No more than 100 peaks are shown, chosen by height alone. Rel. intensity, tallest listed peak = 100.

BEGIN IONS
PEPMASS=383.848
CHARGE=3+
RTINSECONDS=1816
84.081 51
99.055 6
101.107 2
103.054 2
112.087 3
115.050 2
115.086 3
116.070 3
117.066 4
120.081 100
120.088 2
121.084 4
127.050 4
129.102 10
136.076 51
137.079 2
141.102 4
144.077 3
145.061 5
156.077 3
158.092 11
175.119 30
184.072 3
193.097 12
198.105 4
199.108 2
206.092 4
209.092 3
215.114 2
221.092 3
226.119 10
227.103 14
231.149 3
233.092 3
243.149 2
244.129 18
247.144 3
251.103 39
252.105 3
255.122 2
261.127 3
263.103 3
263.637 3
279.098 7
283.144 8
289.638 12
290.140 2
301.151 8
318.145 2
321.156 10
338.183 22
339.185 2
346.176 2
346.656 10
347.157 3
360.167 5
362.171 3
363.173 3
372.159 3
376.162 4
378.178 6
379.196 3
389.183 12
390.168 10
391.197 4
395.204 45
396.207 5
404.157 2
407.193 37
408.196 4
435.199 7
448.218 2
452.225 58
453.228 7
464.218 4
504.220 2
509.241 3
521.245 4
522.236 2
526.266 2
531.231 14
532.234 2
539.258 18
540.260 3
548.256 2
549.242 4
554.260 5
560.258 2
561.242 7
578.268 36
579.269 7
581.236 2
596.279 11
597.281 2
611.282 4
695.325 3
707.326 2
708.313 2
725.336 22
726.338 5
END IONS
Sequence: KDYFGSGGYR, 0.99
Formula: C52H72N14O16
Intensity explained: 80%
Residues whose order the peaks leave open: K1-D2
Fragment matches:
immonium K-17: 84.081
a1: 101.107
immonium R-17: 112.087
GG internal: 115.050
GS-28 internal: 117.066
immonium F: 120.081
immonium F 13C: 121.084
GS-18 internal: 127.050
immonium Y: 136.076
immonium Y 13C: 137.079
GS internal: 145.061
y1-17: 158.092
y1: 175.119
GY-28 internal: 193.097
y3^2+: 198.105
GY internal: 221.092
b2-18: 226.119
b2-17: 227.103
b2: 244.129
DY-28 internal: 251.103
DY-28 internal 13C: 252.105
y5-18^2+: 261.127
DY internal: 279.098
y6-18^2+: 289.638
y6-18^2+ 13C: 290.140
y2-17: 321.156
y2: 338.183
y2 13C: 339.185
y7-18^2+: 363.173
a3: 379.196
b3-18: 389.183
b3-17: 390.168
y3: 395.204
y3 13C: 396.207
b3: 407.193
b3 13C: 408.196
y4-17: 435.199
y4: 452.225
y4 13C: 453.228
y5-18: 521.245
y5-17: 522.236
a4: 526.266
y5: 539.258
y5 13C: 540.260
b4: 554.260
y6-18: 578.268
y6-18 13C: 579.269
y6: 596.279
y6 13C: 597.281
b5: 611.282
y7-18: 725.336
y7-18 13C: 726.338

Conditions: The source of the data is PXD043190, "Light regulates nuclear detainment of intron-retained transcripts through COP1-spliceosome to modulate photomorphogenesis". Organism: Arabidopsis thaliana. enzyme=trypsin. The instrument in this experiment was Orbitrap Fusion; ions were fragmented by HCD.